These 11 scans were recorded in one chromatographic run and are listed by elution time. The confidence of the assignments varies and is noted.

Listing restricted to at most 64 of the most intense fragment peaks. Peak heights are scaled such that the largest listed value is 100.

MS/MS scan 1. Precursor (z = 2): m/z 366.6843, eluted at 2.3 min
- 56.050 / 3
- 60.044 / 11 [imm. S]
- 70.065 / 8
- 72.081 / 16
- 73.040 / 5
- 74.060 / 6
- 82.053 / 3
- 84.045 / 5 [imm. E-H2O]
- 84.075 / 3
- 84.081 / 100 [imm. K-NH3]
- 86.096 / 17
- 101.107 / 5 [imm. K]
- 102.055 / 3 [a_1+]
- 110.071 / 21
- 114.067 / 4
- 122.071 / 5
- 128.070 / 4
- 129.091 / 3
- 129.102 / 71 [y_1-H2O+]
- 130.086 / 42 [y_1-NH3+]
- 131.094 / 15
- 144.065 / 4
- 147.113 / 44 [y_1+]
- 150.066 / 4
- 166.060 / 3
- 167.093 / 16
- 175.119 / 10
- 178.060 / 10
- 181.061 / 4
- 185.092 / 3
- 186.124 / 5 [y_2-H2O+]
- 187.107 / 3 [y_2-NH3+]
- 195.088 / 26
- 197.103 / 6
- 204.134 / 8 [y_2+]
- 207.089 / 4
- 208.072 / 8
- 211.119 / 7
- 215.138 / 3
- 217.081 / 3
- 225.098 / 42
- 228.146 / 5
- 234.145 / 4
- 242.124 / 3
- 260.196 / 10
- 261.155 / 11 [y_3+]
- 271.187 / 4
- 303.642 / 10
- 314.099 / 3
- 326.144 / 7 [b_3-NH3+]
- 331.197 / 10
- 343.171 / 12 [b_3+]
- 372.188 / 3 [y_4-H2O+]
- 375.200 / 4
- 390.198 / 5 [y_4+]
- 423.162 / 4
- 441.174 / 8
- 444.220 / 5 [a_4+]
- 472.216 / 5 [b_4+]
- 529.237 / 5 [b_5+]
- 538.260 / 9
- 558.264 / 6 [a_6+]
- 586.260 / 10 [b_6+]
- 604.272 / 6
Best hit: (ac)-SGREGGK [0.95]
Source protein: Translation machinery-associated protein 7 (TMA7, Q9Y2S6)
Protein's organism: Homo sapiens
Residues whose order the peaks leave open: S1-R3

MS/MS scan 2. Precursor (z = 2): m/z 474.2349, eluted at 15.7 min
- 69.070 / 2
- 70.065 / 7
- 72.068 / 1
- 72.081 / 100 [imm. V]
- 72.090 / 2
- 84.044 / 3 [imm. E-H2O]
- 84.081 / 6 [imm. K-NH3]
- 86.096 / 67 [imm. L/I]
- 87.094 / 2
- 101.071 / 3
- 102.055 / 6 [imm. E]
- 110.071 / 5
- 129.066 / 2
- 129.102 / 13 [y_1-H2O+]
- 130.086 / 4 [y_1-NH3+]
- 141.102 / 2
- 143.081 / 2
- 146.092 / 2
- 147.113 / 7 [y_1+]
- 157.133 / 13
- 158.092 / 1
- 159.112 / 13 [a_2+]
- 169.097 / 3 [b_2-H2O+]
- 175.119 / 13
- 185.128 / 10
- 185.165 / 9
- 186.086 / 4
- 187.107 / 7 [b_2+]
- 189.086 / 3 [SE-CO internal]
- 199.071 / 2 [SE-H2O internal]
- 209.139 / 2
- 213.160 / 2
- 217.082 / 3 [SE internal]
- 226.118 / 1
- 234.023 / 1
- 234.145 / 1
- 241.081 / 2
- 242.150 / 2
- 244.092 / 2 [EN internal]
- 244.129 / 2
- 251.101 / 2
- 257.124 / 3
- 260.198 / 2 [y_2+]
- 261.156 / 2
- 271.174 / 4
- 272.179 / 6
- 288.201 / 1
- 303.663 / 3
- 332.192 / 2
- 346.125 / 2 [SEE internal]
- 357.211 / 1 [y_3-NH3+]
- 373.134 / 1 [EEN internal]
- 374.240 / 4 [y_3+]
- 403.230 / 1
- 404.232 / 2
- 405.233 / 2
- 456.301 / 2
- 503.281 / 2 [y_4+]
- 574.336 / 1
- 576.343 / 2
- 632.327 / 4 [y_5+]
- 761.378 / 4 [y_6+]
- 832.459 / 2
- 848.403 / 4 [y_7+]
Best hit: VSEEENLK [0.99]
Source protein: RRP15-like protein (RRP15, Q9Y3B9)
Protein's organism: Homo sapiens
Residues whose order the peaks leave open: none

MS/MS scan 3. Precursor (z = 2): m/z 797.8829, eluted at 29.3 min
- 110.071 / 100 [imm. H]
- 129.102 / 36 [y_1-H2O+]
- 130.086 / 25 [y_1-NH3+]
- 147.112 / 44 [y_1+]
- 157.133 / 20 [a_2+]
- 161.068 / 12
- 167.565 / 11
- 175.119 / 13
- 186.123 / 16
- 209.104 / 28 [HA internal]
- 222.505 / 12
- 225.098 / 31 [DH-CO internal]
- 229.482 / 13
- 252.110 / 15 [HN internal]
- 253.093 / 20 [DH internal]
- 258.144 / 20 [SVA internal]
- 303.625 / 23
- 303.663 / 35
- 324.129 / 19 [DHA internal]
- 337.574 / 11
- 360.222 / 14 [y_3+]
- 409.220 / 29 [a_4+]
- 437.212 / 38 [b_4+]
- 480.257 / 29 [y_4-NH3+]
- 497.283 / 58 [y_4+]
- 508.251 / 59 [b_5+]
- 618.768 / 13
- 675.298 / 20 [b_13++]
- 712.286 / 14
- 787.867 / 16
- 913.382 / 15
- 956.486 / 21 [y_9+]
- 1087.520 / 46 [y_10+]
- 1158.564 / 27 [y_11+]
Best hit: ALDHAMSVASDHNVK [0.99]
Source protein: PAX3- and PAX7-binding protein 1 (PAXBP1, Q9Y5B6)
Protein's organism: Homo sapiens
Residues whose order the peaks leave open: A1-H4, S7-D11

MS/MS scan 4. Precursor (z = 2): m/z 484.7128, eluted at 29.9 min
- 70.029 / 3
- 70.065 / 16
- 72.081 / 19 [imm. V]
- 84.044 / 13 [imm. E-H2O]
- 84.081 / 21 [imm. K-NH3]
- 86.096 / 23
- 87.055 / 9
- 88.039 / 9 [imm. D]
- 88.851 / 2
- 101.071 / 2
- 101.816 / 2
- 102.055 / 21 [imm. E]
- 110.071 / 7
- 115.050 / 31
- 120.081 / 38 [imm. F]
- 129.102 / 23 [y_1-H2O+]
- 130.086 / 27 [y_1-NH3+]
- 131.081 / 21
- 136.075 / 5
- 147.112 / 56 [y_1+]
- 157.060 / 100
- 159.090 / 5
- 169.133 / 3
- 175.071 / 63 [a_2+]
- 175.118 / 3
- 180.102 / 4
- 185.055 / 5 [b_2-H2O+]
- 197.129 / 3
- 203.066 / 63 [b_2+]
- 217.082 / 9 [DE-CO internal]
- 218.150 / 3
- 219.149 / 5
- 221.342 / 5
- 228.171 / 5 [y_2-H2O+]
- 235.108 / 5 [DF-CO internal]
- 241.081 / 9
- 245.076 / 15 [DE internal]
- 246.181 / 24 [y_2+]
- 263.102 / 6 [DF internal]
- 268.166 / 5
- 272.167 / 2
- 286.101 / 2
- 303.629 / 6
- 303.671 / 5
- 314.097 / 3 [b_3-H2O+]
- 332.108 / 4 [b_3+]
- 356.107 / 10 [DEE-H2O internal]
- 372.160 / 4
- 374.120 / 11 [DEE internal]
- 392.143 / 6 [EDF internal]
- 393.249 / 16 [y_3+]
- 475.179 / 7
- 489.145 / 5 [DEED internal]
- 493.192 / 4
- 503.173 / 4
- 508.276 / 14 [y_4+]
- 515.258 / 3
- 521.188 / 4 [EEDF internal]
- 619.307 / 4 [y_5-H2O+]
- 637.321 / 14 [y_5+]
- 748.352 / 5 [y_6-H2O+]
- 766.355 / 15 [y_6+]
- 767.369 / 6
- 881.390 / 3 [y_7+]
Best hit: SDEEDFVK [0.99]
Source protein: Pericentriolar material 1 protein (PCM1, Q15154)
Protein's organism: Homo sapiens
Residues whose order the peaks leave open: none

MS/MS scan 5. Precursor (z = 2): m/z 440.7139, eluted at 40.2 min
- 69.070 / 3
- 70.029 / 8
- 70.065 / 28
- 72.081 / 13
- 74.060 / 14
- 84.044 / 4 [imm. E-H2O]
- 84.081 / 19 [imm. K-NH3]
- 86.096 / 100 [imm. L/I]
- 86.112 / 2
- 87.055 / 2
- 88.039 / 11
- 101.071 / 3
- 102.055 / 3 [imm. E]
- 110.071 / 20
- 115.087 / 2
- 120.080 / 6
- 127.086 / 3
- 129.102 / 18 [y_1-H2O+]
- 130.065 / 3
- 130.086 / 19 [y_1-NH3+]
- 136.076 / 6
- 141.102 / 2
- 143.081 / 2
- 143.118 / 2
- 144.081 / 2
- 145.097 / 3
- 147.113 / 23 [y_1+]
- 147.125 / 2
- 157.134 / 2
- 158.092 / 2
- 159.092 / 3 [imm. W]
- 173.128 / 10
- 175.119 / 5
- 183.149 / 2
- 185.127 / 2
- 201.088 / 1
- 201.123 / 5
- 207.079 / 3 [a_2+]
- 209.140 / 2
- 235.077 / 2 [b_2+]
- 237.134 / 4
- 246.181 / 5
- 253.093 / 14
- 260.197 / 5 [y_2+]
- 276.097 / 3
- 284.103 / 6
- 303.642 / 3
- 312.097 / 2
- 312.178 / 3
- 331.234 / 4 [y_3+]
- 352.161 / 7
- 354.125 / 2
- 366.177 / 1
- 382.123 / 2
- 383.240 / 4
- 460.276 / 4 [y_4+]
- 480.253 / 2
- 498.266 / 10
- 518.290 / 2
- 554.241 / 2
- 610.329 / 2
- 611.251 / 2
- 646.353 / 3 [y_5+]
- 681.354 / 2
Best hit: M(ox)SWEALK [0.99]
Source protein: Pre-mRNA-splicing factor CWC22 homolog (CWC22, Q9HCG8)
Protein's organism: Homo sapiens
Residues whose order the peaks leave open: M1-S2

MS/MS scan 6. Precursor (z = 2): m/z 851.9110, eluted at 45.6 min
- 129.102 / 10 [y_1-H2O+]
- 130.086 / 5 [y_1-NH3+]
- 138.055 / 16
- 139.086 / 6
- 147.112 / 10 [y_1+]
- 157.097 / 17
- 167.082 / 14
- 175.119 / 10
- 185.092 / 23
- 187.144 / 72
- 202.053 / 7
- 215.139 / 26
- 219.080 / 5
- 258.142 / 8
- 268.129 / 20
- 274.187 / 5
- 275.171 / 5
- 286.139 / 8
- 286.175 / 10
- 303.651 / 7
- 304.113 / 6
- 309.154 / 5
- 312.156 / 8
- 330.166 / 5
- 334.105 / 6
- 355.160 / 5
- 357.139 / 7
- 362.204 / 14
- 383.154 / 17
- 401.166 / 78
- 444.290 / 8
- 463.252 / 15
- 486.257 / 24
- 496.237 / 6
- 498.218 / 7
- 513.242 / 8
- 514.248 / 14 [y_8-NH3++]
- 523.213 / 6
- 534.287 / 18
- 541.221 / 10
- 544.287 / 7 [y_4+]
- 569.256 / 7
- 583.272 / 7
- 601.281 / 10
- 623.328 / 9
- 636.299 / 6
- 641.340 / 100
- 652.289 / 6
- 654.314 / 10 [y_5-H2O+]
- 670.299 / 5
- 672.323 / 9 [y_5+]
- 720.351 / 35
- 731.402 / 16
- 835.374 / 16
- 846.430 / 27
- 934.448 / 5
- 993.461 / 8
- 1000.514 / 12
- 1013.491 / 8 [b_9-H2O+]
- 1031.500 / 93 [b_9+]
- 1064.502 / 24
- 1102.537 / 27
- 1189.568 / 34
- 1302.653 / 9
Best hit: TSEVIEDEKQFYSK [0.50]

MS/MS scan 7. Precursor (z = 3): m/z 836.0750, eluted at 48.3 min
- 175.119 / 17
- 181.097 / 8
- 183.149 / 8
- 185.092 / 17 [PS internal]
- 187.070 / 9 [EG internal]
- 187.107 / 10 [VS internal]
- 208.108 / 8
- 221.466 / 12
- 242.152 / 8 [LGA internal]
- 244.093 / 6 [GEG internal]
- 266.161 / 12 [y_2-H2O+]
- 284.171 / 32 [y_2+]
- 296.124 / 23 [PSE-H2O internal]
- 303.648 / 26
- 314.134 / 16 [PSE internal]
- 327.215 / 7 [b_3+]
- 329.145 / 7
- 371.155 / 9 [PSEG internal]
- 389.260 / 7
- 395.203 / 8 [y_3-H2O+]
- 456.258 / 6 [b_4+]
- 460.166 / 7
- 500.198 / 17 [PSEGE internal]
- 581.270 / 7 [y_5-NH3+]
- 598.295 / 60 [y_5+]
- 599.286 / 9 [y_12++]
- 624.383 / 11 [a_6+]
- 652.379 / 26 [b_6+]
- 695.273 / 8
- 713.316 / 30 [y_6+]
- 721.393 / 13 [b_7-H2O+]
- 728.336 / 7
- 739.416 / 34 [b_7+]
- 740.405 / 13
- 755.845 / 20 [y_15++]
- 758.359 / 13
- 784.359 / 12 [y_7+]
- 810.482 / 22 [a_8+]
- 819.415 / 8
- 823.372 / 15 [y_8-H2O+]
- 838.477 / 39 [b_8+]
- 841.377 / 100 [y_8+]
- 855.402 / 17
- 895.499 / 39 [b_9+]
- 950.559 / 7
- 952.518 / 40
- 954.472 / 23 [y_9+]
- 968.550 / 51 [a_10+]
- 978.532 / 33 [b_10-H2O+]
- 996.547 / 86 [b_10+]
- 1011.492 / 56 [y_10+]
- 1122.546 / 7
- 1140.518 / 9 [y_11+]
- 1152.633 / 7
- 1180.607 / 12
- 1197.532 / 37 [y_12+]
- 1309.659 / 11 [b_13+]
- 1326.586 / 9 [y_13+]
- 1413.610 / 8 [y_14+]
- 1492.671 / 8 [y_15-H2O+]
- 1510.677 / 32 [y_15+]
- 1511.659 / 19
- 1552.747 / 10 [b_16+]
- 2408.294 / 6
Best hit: GIREPVSVGTPSEGEGLGADGQEHK [0.99]
Source protein: SURP and G-patch domain-containing protein 2 (SUGP2, Q8IX01)
Protein's organism: Homo sapiens
Residues whose order the peaks leave open: G1-R3, P5-V6, G21-E23, H24-K25

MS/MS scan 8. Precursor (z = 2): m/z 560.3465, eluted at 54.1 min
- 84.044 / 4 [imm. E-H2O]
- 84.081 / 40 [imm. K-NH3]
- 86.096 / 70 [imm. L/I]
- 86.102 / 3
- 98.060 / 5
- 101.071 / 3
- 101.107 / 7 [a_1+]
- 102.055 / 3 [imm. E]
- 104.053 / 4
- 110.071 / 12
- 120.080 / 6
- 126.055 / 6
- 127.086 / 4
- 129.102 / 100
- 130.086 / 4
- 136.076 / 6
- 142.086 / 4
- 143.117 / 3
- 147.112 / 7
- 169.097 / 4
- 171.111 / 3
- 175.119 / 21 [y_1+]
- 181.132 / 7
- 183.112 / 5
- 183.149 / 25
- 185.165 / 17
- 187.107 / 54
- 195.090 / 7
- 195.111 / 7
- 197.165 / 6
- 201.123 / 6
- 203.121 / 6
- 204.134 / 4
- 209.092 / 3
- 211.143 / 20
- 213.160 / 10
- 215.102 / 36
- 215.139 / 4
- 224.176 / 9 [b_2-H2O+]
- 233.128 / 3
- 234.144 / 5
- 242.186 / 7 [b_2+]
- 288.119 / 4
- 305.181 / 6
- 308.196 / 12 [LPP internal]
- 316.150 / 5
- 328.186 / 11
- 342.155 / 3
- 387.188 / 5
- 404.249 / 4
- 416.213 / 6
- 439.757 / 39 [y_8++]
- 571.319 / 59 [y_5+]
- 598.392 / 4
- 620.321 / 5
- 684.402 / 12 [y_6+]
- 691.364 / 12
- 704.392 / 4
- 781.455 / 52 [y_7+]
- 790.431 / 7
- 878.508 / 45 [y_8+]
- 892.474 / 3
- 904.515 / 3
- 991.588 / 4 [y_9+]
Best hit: KLPPLPAVER [0.99]
Source protein: Double-stranded RNA-binding protein Staufen homolog 1 (STAU1, O95793)
Protein's organism: Homo sapiens
Residues whose order the peaks leave open: P6-E9
Another precursor seems to contribute: DVLVATDVASK [z=2] - y_1+ 147.112, b_2+ 215.102, y_2+ 234.144, y_3+ 305.181, b_3+ 328.186, y_4+ 404.249, y_6+ 620.321, y_7+ 691.364, y_8+ 790.431

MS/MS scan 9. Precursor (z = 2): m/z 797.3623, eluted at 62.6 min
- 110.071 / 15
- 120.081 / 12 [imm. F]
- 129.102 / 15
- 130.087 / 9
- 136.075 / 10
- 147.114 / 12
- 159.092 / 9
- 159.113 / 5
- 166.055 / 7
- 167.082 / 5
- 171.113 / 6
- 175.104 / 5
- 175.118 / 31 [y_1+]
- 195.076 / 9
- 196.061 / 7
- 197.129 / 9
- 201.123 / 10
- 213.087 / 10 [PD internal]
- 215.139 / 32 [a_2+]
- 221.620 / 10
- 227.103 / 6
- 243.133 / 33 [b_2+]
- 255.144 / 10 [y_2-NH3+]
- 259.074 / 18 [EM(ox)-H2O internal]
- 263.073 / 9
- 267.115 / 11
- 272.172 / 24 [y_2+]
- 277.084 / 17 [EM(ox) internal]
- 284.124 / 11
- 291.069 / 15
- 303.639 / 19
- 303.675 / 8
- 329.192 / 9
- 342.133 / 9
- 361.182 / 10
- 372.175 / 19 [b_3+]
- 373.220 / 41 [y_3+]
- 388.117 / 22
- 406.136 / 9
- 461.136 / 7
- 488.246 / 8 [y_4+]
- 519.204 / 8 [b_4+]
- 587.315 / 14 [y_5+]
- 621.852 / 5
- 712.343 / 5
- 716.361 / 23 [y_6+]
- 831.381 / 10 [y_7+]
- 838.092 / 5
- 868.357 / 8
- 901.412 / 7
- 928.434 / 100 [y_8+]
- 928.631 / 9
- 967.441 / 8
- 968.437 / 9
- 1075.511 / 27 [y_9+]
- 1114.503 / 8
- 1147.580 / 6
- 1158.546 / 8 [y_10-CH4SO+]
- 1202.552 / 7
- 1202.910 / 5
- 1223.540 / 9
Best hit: LEEM(ox)FPDEVDTPR [0.90]
Source protein: Pre-rRNA-processing protein TSR1 homolog (TSR1, Q2NL82)
Protein's organism: Homo sapiens
Residues whose order the peaks leave open: L1-E2

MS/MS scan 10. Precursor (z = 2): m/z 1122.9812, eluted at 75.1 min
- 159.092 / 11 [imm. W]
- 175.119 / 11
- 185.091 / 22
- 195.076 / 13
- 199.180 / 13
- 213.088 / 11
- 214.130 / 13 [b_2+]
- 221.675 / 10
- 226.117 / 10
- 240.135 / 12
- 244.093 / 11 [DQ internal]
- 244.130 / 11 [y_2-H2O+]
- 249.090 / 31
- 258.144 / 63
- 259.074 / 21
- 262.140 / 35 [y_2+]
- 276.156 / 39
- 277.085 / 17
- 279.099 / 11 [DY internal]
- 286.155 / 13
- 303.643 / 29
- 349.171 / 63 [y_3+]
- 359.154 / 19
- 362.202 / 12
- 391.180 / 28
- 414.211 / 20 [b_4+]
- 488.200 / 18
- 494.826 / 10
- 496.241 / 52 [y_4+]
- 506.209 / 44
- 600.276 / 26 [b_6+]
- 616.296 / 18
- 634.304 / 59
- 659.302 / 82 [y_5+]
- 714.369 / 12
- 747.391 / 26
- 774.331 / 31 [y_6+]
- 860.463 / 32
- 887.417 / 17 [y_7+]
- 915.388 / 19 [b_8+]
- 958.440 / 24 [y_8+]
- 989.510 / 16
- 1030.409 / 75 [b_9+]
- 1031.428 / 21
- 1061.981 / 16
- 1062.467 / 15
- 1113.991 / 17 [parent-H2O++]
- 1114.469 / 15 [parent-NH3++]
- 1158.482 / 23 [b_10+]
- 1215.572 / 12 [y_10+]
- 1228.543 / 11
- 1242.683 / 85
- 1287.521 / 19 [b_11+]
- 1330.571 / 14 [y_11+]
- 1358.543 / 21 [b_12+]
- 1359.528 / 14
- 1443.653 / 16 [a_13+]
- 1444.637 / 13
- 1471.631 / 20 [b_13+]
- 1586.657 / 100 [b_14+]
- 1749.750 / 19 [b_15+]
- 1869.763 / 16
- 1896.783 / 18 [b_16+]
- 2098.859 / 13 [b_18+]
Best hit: GRAEGEWEDQEALDYFSDK [0.99]
Source protein: Bcl-2-associated transcription factor 1 (BCLAF1, Q9NYF8)
Protein's organism: Homo sapiens
Residues whose order the peaks leave open: G1-R2, A3-E4, G5-E6, W7-E8

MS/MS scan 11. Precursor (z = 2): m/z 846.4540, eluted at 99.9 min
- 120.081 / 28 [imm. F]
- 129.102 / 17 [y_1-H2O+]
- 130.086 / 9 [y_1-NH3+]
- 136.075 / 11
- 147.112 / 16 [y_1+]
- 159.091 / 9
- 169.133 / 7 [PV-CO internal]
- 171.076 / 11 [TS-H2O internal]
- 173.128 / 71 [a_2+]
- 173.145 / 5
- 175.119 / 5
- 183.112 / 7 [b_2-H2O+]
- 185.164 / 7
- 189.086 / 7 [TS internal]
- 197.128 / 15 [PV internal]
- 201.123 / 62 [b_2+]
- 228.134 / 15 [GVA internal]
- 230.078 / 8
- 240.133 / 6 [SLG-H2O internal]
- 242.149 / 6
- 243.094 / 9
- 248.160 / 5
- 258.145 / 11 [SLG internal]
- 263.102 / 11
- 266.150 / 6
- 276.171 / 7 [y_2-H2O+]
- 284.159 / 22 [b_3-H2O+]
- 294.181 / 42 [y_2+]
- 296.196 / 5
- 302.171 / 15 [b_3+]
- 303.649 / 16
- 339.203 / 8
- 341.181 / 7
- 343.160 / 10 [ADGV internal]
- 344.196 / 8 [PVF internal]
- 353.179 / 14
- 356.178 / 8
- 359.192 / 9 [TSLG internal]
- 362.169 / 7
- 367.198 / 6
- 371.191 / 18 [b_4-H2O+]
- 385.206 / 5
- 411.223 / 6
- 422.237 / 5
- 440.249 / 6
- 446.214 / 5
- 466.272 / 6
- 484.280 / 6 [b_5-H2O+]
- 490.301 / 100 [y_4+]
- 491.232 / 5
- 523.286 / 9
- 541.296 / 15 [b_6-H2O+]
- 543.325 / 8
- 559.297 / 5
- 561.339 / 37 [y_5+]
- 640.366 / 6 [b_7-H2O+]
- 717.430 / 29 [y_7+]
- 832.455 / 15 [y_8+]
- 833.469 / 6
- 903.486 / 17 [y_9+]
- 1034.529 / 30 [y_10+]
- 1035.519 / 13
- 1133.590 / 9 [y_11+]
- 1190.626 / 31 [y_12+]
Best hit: TVTSLGVMADGVAPVFK [0.99]
Source protein: WW domain-binding protein 4 (WBP4, O75554)
Protein's organism: Homo sapiens
Residues whose order the peaks leave open: T1-V2, S4-L5, G11-V12, P14-V15

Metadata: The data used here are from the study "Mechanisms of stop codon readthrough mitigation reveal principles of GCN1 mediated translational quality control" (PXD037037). Organisms in this study: Caenorhabditis elegans and Homo sapiens. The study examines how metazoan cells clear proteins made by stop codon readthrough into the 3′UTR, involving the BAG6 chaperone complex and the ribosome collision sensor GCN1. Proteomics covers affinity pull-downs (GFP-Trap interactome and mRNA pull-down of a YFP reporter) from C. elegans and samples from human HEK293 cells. enzyme=trypsin. Acquisition details: instrument Q Exactive HF, fragmentation HCD.